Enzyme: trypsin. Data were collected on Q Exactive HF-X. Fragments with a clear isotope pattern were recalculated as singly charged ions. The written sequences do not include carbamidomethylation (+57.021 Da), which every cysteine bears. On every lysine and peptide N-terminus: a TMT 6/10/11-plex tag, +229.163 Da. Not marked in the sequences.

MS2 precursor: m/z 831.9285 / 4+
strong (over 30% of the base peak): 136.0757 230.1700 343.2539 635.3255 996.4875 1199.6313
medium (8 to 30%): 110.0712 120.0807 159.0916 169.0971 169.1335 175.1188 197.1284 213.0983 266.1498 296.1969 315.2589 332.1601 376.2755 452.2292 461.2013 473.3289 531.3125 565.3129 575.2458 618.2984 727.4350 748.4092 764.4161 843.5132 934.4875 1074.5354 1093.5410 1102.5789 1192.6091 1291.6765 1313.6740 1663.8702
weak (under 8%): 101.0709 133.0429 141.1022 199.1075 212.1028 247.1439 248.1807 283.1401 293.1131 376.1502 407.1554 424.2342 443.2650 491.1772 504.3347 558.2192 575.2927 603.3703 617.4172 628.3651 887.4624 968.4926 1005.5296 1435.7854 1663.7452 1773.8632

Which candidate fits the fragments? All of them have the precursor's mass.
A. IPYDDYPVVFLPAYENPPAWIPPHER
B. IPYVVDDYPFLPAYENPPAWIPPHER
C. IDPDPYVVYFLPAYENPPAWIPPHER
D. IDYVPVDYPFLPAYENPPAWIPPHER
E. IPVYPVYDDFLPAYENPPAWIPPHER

Which one? A, IPYDDYPVVFLPAYENPPAWIPPHER. Matched b and y fragment ions: 15 for A, 12 for B, 11 for C, 11 for D and 11 for E.

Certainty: 99%
Peak labels: 110.0712 immonium H; 120.0807 immonium F; 136.0757 immonium Y; 141.1022 int PA-CO; 159.0916 immonium W; 169.0971 int PA; 169.1335 int PV-CO; 175.1188 y1; 197.1284 int PV; 212.1028 int NP; 230.1700 intact tag; 247.1439 int VF; 266.1498 int PPA; 293.1131 int YE; 296.1969 int PVV; 315.2589 a1; 332.1601 int PAY; 343.2539 b1; 376.1502 int PYD; 407.1554 int YEN; 443.2650 int PVVF; 452.2292 int PPAW; 461.2013 int PAYE; 491.1772 int PYDD; 565.3129 int PPAWI; 575.2458 int PAYEN; 603.3703 b3; 618.2984 y5-NH3; 635.3255 y5; 748.4092 y6; 934.4875 y7; 968.4926 a6; 996.4875 b6; 1005.5296 y8; 1093.5410 b7; 1102.5789 y9; 1192.6091 b8; 1199.6313 y10; 1291.6765 b9; 1313.6740 y11; 1773.8632 y15